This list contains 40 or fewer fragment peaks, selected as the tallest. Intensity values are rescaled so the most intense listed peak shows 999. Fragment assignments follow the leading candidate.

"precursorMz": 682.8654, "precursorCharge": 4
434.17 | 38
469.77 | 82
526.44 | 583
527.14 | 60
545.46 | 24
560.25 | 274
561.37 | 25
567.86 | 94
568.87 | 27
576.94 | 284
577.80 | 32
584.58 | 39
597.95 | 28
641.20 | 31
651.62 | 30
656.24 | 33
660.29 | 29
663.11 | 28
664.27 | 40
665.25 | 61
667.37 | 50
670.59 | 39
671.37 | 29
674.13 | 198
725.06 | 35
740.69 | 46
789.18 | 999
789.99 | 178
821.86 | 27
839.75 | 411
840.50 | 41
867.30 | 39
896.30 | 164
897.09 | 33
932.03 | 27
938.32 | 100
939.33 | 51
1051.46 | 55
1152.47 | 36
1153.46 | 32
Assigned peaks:
469.77 → b8(2+)
526.44 → y15(3+) or b9(2+)
560.25 → y16(3+)
576.94 → b10(2+)
740.69 → y14(2+)
789.18 → y15(2+)
839.75 → y16(2+)
867.30 → b7
896.30 → y17(2+)
938.32 → b8
939.33 → b8 M+1
1051.46 → b9
1152.47 → b10
1153.46 → b10 M+1
Match: M[+15.9949]TVQDM[+15.9949]EAITPQALVNIRPVSAAIK
Match probability: 0.90
Mods: oxidation on M1 and oxidation on M6
Molecular formula: C117H202N32O38S2
Backbone bonds with an ion: 5 of 24
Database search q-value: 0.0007
Source protein: DNA-directed RNA polymerase subunit beta (rpoB, Q18CF1)
Location: 455-479
Measured neutral mass: 2727.432 Da
Stretches of unproven order: M1-E7, Q12-K25

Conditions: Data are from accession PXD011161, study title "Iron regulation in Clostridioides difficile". Taxonomy: Clostridioides difficile 050-P50-2011. Experimental condition: material: cells (cytoplasmic proteome); genotype: wild type; treatment: low iron; dose: 0.2 µM iron; time: exponential growth phase; medium: Clostridium difficile minimal medium (CDMM). Protease used: trypsin. Spectra from LTQ Orbitrap Elite, fragmentation method CID. The fragment scans are low resolution (about ±0.5 m/z).